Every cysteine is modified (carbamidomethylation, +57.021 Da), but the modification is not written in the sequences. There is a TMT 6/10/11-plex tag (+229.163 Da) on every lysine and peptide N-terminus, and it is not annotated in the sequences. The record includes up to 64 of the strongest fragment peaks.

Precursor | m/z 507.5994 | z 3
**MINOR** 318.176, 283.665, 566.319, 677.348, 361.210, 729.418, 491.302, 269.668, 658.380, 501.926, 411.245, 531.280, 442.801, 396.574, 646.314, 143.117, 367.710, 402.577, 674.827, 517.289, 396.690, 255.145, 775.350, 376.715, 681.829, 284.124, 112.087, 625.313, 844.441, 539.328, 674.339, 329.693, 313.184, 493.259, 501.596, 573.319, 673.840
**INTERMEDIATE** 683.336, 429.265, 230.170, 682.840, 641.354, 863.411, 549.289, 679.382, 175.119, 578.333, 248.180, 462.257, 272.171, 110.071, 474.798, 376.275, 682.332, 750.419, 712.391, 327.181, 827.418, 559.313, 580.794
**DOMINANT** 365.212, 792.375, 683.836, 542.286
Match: MTSQDAVMRPR
ID confidence: almost certain, 99%
Other contenders: -
Bond coverage: 9 of 10
Protein match: Uncharacterized protein (CTHT_0068620, G0SH42)
Protein positions: 133-143
Protein's organism: Chaetomium thermophilum
Residues the ladder does not order: M8-R9
Peak identities: Imm-R-NH3 = 112.087 | y1 = 175.119 | whole tag = 230.170 | y2-NH3 = 255.145 | y2 = 272.171 | y5++ = 329.693 | b1 = 361.210 | y6++ = 365.212 | y3-NH3 = 411.245 | b2 = 462.257 | precursor-H2O+++ = 501.596 | precursor-NH3+++ = 501.926 | b3-H2O = 531.280 | y4-NH3 = 542.286 | b3 = 549.289 | y4 = 559.313 | y10++ = 580.794 | b9++ = 625.313 | y5-NH3 = 641.354 | y5 = 658.380 | b10++ = 673.840 | b10++ 13C = 674.339 | b4 = 677.348 | y6-NH3 = 712.391 | y6 = 729.418 | b5-NH3 = 775.350 | b5 = 792.375 | y7-NH3 = 827.418 | y7 = 844.441 | b6 = 863.411

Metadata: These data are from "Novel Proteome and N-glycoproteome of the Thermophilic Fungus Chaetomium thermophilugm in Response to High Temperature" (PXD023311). The origin of the sample is Thermochaetoides thermophila. Sample conditions: strain: CGMCC 3.17990; material: mycelium; medium: CCM medium; time: 3 days growth; temperature: 30, 50 and 55 °C mixed in one TMT set; fraction: 17. Proteins were subjected to digestion with trypsin. Spectra were recorded on Q Exactive Plus using HCD fragmentation.